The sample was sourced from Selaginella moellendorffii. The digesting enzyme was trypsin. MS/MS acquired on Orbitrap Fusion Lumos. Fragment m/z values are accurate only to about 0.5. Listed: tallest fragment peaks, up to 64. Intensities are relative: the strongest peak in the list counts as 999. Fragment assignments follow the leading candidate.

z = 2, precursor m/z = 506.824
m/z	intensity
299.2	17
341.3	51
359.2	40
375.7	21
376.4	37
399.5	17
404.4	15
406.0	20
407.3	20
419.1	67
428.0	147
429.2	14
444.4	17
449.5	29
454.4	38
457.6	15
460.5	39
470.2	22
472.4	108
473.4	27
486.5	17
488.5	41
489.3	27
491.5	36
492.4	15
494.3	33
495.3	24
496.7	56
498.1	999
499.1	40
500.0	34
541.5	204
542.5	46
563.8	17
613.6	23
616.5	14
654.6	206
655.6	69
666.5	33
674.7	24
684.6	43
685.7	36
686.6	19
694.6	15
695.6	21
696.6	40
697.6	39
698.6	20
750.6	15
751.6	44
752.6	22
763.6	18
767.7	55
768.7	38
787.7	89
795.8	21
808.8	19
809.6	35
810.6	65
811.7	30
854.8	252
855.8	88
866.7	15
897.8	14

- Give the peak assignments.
  541.5 y5+, 654.6 y6+ +L, 767.7 y7+ +L, 854.8 y8+ +S, 428.0 y8++, 472.4 b5+, 795.8 b8+ +PII, 866.7 b9+ +A, 341.3 b4-H2O+, 454.4 b5-H2O+, 498.1 p-H2O++, 473.4 b5+ M+1, 542.5 y5+ M+1, 655.6 y6+ M+1, 855.8 y8+ M+1

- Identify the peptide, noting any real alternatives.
  SASLLPIIAK
ID confidence: very strong